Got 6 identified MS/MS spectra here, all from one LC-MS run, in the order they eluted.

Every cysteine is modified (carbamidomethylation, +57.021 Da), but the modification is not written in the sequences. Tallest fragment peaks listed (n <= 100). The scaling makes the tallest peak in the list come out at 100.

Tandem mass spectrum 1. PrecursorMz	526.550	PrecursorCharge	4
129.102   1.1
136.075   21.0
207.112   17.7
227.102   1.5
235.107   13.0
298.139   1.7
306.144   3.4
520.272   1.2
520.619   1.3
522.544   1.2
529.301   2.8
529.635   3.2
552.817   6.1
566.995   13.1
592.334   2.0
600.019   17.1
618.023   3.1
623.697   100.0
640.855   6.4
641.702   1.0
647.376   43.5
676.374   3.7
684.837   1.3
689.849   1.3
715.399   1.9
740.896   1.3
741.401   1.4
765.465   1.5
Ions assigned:
- y9²⁺, 552.817
- y12²⁺, 715.399
- y13³⁺, 529.301
- y14³⁺, 566.995
- y15³⁺, 600.019
- y16³⁺, 623.697
- y17³⁺, 647.376
- b2, 235.107
- b3, 306.144
- a2, 207.112
- imm. Y, 136.075
- y13³⁺ iso1, 529.635
Sequence: YAAVLRPLDTVQRPKGYR - fairly confident, 90%
PTMs: none | Bonds covered: 7 of 17 | Observed mass: 2102.171 Da | Order taken from the database: P7-D9, T10-R18

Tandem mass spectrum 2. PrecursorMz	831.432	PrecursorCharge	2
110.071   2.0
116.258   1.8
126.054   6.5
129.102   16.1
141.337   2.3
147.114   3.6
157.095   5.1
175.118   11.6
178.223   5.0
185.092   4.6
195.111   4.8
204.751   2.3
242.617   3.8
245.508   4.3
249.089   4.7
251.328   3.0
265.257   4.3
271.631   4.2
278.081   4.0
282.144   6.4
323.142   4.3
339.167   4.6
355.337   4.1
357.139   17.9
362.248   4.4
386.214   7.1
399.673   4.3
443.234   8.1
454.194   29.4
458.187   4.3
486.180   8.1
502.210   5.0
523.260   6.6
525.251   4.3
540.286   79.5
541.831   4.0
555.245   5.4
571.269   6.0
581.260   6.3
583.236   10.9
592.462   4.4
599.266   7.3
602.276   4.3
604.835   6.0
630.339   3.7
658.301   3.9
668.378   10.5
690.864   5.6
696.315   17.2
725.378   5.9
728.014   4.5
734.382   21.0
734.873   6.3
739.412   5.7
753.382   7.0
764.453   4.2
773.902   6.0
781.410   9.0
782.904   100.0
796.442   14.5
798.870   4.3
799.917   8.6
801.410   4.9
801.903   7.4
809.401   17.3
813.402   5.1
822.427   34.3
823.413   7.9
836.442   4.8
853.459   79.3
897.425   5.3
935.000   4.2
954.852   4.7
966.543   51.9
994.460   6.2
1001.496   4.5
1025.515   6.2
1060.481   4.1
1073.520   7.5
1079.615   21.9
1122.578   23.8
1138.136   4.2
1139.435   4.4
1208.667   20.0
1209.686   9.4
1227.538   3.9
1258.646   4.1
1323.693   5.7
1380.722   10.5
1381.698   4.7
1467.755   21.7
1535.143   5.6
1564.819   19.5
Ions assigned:
- y1, 175.118
- y4, 386.214
- y5, 443.234
- y6, 540.286
- y7, 668.378
- y8, 739.412
- y9, 796.442
- y10, 853.459
- y11, 966.543
- y12, 1079.615
- y13, 1208.667
- y13²⁺, 604.835
- y14, 1323.693
- y15, 1380.722
- y15²⁺, 690.864
- y16, 1467.755
- y16²⁺, 734.382
- y17, 1564.819
- y17²⁺, 782.904
- b2, 195.111
- b3, 282.144
- b4, 339.167
- b5, 454.194
- b6, 583.236
- b7, 696.315
- b8, 809.401
- b12, 1122.578
- y6-NH3, 523.260
- y10-NH3, 836.442
- y16-H2O²⁺, 725.378
- y17-H2O²⁺, 773.902
- b14-H2O, 1258.646
- a8, 781.410
- p-H2O²⁺, 822.427
- int(PS-CO), 157.095
- int(PS), 185.092
- int(PSGD), 357.139
- int(PSGDE), 486.180
- int(PSGDEL), 599.266
Sequence: PPSGDELLGGAKPGPGGR - confident, 99%
PTMs: none | Bonds covered: 15 of 17 | Observed mass: 1660.849 Da | Order taken from the database: P15-G17

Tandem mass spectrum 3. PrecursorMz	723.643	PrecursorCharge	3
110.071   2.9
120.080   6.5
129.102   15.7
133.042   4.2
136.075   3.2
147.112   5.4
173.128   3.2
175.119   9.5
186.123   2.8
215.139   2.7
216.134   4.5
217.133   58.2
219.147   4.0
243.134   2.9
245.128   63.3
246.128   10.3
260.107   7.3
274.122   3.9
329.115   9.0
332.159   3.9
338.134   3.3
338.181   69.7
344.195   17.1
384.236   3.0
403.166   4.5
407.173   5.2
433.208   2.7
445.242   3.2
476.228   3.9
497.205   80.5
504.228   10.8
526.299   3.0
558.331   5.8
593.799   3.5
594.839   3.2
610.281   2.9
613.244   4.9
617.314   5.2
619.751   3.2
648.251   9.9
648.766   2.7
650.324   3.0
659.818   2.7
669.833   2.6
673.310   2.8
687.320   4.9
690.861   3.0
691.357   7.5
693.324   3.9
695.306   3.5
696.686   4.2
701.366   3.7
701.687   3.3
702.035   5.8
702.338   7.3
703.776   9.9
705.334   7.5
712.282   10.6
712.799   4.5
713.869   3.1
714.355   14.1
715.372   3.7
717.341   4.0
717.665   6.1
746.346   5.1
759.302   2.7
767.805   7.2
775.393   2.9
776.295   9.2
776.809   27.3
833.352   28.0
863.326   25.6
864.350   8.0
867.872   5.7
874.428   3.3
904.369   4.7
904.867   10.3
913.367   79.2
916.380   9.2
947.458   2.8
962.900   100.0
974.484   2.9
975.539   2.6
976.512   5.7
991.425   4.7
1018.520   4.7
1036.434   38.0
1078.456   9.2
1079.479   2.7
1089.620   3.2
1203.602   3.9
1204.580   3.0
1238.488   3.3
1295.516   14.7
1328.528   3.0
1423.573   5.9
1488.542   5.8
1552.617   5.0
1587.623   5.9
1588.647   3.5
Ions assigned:
- y1, 175.119
- y2, 338.181
- y4, 613.244
- y5, 776.295
- y6, 863.326
- y7, 991.425
- y8, 1078.456
- y9, 1238.488
- y9²⁺, 619.751
- y10, 1295.516
- y10²⁺, 648.251
- y11, 1423.573
- y11²⁺, 712.282
- y12, 1552.617
- y12²⁺, 776.809
- y13²⁺, 833.352
- y14²⁺, 913.367
- y15²⁺, 962.900
- y16²⁺, 1036.434
- b2, 245.128
- b3, 344.195
- b4, 504.228
- b5, 617.314
- b6, 746.346
- b7, 874.428
- b15²⁺, 916.380
- y11-NH3²⁺, 703.776
- y12-H2O²⁺, 767.805
- y14-H2O²⁺, 904.369
- y14-NH3²⁺, 904.867
- a2, 217.133
- a4, 476.228
- int(IE-CO), 215.139
- int(SK), 216.134
- int(IE), 243.134
- int(CI-CO), 246.128
- int(VC), 260.107
- int(CI), 274.122
- int(CIE), 403.166
- int(FVC), 407.173
- imm. F, 120.080
- imm. C(cam), 133.042
- imm. Y, 136.075
Sequence: PFVCIEQGCSKSYCDYR - confident, 99%
PTMs: only the fixed ones | Bonds covered: 15 of 16 | Observed mass: 2167.907 Da | Order taken from the database: C14-D15

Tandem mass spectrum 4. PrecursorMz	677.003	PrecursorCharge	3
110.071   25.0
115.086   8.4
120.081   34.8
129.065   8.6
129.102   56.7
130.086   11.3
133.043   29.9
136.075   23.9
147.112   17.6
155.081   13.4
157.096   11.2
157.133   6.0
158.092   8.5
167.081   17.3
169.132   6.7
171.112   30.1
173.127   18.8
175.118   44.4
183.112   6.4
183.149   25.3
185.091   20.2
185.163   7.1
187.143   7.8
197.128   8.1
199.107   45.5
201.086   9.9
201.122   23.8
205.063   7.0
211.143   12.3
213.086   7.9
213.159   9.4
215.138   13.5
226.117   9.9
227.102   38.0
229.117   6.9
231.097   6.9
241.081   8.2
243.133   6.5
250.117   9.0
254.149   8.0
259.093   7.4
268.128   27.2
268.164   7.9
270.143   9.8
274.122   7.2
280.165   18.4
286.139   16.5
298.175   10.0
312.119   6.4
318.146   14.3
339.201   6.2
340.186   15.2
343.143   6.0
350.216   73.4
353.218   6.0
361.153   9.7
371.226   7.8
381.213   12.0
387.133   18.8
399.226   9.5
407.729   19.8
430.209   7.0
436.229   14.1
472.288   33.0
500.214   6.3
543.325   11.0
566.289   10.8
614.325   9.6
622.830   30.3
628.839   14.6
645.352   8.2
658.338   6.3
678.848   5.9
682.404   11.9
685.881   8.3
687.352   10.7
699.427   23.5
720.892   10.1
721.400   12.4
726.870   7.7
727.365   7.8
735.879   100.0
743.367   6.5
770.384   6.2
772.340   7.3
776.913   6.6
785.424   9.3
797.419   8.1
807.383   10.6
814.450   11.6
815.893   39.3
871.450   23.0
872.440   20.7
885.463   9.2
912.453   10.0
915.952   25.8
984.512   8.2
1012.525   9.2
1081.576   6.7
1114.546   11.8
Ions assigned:
- y1, 175.118
- y4, 472.288
- y6, 699.427
- y6²⁺, 350.216
- y7, 814.450
- y7²⁺, 407.729
- y10²⁺, 566.289
- y11²⁺, 622.830
- y12²⁺, 687.352
- y13²⁺, 735.879
- y14²⁺, 815.893
- y15²⁺, 872.440
- y16²⁺, 915.952
- b2, 199.107
- b3, 286.139
- b4, 399.226
- y1-NH3, 158.092
- y6-NH3, 682.404
- y7-NH3, 797.419
- y8-NH3, 912.453
- y10-NH3, 1114.546
- y13-H2O²⁺, 726.870
- y13-NH3²⁺, 727.365
- y14-NH3²⁺, 807.383
- b3-H2O, 268.128
- b4-H2O, 381.213
- a2, 171.112
- a4, 371.226
- int(PS-CO), 157.096
- int(PS-H2O), 167.081
- int(SL-CO), 173.127
- int(SL-H2O), 183.112
- int(PL-CO), 183.149
- int(PS), 185.091
- int(LT-CO), 187.143
- int(LT-H2O), 197.128
- int(SL), 201.122
- int(PL), 211.143
- int(LT), 215.138
- int(PE), 227.102
- int(EL), 243.133
- int(LC), 274.122
- int(PSL-H2O), 280.165
- int(PSL), 298.175
- int(PEL), 340.186
- int(SLC-H2O), 343.143
- int(SLC), 361.153
- int(CPE), 387.133
- int(LCPE), 500.214
- imm. C(cam), 133.043
Sequence: TPSLCPELTTDDARPLSR - confident, 99%
PTMs: only the fixed ones | Bonds covered: 11 of 17 | Observed mass: 2027.987 Da | Order taken from the database: T1-P2, T9-D11, A13-R14, P15-S17

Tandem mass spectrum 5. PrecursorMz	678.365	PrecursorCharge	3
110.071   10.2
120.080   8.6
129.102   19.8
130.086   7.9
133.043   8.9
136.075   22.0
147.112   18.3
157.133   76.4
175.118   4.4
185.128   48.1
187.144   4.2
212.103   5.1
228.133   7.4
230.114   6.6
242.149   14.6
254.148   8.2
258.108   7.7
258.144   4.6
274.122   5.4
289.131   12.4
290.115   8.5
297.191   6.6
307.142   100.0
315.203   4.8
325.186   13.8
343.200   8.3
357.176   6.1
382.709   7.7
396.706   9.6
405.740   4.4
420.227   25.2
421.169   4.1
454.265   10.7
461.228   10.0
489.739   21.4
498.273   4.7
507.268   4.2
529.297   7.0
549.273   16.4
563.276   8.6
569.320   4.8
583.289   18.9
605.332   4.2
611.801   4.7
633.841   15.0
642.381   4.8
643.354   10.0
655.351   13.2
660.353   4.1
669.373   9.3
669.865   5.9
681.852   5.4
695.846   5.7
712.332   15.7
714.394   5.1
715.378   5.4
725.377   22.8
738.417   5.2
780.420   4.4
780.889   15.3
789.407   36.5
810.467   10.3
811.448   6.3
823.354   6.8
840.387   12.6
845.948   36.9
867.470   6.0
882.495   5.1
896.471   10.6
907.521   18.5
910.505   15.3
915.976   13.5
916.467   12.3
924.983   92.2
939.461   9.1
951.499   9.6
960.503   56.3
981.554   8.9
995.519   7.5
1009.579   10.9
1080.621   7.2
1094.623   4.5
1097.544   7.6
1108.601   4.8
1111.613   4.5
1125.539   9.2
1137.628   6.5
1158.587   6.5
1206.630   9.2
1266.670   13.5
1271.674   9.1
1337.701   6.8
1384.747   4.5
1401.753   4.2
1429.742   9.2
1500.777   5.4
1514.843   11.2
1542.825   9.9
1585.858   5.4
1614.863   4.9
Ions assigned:
- y1, 147.112
- y2, 307.142
- y3, 420.227
- y4, 583.289
- y5, 712.332
- y6, 840.387
- y7, 939.461
- y12²⁺, 725.377
- y13²⁺, 789.407
- y14²⁺, 845.948
- y15²⁺, 896.471
- y16²⁺, 924.983
- y17²⁺, 960.503
- b2, 185.128
- b3, 242.149
- b4, 343.200
- b11, 1094.623
- y1-H2O, 129.102
- y1-NH3, 130.086
- y2-H2O, 289.131
- y2-NH3, 290.115
- y7-H2O²⁺, 461.228
- y13-NH3²⁺, 780.889
- y16-H2O²⁺, 915.976
- y16-NH3²⁺, 916.467
- y17-H2O²⁺, 951.499
- b4-H2O, 325.186
- a2, 157.133
- a4, 315.203
- int(AGT-H2O), 212.103
- int(VQ), 228.133
- int(AGT), 230.114
- int(QE), 258.108
- int(IC), 274.122
- int(VQE), 357.176
- int(QEY), 421.169
- imm. C(cam), 133.043
- imm. Y, 136.075
Sequence: LAGTLQSRPAVVQEYICK - confident, 99%
PTMs: only the fixed ones | Bonds covered: 13 of 17 | Observed mass: 2032.073 Da | Order taken from the database: S7-V11
Likely co-fragmented peptide: RELQQHEGFPPALGPVEK [z=3] - y5 529.297, y6 642.381, b5 655.351, y8 810.467, y9 907.521, y11 1111.613, b9 1125.539

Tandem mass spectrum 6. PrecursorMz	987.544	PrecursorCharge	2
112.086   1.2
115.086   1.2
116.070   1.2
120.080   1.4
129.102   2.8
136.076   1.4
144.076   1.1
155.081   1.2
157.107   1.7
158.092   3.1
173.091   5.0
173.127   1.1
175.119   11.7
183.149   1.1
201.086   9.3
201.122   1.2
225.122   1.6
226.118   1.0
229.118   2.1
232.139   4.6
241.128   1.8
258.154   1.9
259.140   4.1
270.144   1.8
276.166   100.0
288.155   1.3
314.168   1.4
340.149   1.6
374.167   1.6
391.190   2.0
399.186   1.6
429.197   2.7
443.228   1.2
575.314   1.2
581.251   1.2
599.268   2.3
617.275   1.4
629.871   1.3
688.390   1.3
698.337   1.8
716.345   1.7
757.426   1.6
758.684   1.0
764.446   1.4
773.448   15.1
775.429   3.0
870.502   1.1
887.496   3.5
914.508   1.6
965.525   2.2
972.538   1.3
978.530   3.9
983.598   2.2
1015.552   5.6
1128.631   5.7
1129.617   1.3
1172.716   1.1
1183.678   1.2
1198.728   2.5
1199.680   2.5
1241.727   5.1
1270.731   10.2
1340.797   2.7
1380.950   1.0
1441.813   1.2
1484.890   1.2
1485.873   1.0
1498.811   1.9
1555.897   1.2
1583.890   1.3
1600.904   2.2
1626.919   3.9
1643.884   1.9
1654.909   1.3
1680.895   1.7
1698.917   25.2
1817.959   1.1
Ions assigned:
- y1, 175.119
- y2, 276.166
- y3, 391.190
- y5, 575.314
- y6, 688.390
- y7, 775.429
- y11²⁺, 629.871
- y14²⁺, 773.448
- y16²⁺, 887.496
- b2, 201.086
- b3, 314.168
- b4, 429.197
- b6, 617.275
- b7, 716.345
- b15, 1583.890
- b16, 1698.917
- y1-H2O, 157.107
- y1-NH3, 158.092
- y2-H2O, 258.154
- y2-NH3, 259.140
- y3-NH3, 374.167
- y7-H2O, 757.426
- y8-NH3, 914.508
- y9-NH3, 1015.552
- y10-NH3, 1128.631
- y11-NH3, 1241.727
- y12-NH3, 1340.797
- y13-NH3, 1441.813
- y14-H2O²⁺, 764.446
- y15-NH3, 1643.884
- b6-H2O, 599.268
- b7-H2O, 698.337
- b16-H2O, 1680.895
- a2, 173.091
- a15, 1555.897
- p-H2O²⁺, 978.530
- int(TV-CO), 173.127
- int(TV), 201.122
- int(LD), 229.118
- int(STV-H2O), 270.144
- int(STV), 288.155
- imm. R-NH3, 112.086
Sequence: AELDSTVLLTRSLLADTR - confident, 99%
PTMs: none | Bonds covered: 11 of 17 | Observed mass: 1973.073 Da | Order taken from the database: A1-E2, S5-T6, L8-R11, L14-A15

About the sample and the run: Recorded for this sample: run type: standard. Fragmentation was carried out by HCD. Material: synthetic peptides.